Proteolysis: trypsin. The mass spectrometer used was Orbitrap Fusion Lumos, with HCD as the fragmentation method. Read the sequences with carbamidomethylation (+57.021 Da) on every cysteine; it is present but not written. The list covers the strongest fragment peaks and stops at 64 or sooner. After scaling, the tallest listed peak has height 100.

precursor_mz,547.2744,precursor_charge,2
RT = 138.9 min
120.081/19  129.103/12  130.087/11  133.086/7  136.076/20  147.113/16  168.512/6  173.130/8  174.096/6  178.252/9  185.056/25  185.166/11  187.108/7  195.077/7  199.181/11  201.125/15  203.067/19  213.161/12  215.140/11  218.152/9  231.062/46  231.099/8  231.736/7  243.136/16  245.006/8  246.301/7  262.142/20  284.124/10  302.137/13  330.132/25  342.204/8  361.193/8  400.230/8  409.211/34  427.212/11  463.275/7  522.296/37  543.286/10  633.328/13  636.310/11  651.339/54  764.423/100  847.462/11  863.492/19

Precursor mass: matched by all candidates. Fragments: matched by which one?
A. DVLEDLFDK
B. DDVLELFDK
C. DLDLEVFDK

Answer B: DDVLELFDK. Matches among the b and y ions: 4 for A, 9 for B and 3 for C.

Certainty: 99%
Assigned peaks: 120.08 F immonium | 129.10 y1-H2O | 130.09 y1-NH3 | 147.11 y1 | 185.17 int(VL-CO) | 203.07 a2 | 213.16 int(VL) | 215.14 int(LE-CO) | 231.06 b2 | 243.14 int(LE) | 262.14 y2 | 302.14 a3 | 330.13 b3 | 342.20 int(VLE) | 409.21 y3 | 522.30 y4 | 633.33 y5-H2O | 651.34 y5 | 764.42 y6 | 863.49 y7